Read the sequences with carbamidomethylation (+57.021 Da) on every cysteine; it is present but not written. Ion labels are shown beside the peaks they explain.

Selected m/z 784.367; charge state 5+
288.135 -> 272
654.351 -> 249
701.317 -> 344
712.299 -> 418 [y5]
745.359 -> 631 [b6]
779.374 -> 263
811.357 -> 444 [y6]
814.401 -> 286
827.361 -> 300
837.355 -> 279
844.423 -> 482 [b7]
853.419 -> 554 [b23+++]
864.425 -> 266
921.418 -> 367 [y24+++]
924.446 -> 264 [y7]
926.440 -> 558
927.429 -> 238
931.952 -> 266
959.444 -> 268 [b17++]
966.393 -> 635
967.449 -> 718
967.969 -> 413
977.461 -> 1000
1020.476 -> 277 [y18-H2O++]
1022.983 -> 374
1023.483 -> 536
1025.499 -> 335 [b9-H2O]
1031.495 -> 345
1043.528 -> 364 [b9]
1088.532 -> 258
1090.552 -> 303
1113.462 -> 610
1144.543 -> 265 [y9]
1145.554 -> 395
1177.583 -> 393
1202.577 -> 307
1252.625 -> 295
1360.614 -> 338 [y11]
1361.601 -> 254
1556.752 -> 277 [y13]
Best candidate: KLDIDCVQAITGFDFHGGYSHPVTDGYIVCEEFK
Estimated confidence: 90%
Formula: C176H257N43O55S2 | Theoretical neutral mass: 3916.8077 Da | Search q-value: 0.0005 | Protein match: DNA repair protein complementing XP-C cells (XPC, Q01831) | Location: 785-818 | Species: Homo sapiens | Observed mass: 3916.799 Da | Order not shown by the fragments: K1-C6, Q8-A9, T11-G17, G18-H21, P22-V23, T24-D25, G26-Y27, C30-K34

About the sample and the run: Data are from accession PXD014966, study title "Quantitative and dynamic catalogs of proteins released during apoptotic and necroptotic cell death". Material from Homo sapiens was analysed. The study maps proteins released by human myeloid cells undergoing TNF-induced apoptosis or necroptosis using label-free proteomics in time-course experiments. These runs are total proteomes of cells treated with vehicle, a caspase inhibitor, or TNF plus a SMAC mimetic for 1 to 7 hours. Experimental condition: time: 7 h; method: label-free. Proteolysis: trypsin. Ions fragmented via HCD.